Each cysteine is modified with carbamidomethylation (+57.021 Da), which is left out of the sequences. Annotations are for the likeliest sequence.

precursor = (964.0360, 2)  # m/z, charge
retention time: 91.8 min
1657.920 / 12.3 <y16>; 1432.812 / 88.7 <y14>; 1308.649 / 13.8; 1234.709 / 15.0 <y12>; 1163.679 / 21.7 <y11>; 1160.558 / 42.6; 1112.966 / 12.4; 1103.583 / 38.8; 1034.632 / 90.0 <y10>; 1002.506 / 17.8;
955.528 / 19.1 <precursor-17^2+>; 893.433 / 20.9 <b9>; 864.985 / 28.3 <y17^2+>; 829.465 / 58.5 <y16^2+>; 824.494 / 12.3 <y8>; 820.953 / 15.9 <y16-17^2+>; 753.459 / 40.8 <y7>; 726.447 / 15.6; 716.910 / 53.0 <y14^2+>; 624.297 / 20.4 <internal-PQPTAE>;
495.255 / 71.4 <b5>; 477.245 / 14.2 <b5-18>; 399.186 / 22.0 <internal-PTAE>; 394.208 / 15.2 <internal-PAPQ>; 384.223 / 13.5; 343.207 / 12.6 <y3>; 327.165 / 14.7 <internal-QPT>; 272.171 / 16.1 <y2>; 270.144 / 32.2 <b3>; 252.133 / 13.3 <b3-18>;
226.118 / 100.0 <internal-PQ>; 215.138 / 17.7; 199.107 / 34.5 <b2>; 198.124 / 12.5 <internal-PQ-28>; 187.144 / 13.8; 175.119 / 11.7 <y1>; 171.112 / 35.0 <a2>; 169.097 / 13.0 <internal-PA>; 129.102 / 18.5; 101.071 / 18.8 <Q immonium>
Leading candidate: TPAPQPTAEPLAPTVLAPR
Reliability: 99%
PTMs: none
Elemental formula: C87H143N23O26
Monoisotopic mass: 1926.0575 Da
Backbone bonds with an ion: 11 of 18
From protein: Synaptopodin 2-like protein (SYNPO2L, Q9H987)
Residues: 892-910
Organism: Homo sapiens
Measured neutral mass: 1926.057 Da

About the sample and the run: The material is from Homo sapiens. The sample: method: strong cation exchange fractionation; extract: strong cation exchange peptide fraction; fraction: SCX fraction 3. Fragmentation: HCD.